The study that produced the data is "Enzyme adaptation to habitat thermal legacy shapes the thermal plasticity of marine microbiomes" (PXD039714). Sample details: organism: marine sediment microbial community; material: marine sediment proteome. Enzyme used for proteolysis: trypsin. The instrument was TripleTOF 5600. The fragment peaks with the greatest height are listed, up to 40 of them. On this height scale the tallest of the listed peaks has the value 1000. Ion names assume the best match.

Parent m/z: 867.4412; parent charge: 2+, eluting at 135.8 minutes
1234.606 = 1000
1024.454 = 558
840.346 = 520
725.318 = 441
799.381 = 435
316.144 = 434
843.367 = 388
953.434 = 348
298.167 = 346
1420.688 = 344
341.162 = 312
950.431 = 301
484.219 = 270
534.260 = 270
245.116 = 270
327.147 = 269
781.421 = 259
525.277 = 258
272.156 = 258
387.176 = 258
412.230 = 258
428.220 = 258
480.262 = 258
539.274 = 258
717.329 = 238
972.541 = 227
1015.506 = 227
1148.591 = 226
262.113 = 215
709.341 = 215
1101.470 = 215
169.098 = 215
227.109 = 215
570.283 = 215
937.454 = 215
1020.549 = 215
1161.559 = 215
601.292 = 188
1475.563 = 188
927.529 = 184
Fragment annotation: 725.318 y_6, 840.346 y_7, 953.434 y_8, 1024.454 y_9, 1234.606 y_11, 1420.688 y_13
Proposed sequence: ISLDAPIALDGYESNR, probability 0.90
Modified residues: none | Molecular formula: C75H120N20O27 | Intensity explained: 27% | Bond coverage: 6 of 15 | Observed mass: 1732.868 Da | Stretches of unproven order: I1-L3, D4-A5, P6-I7, G11-R16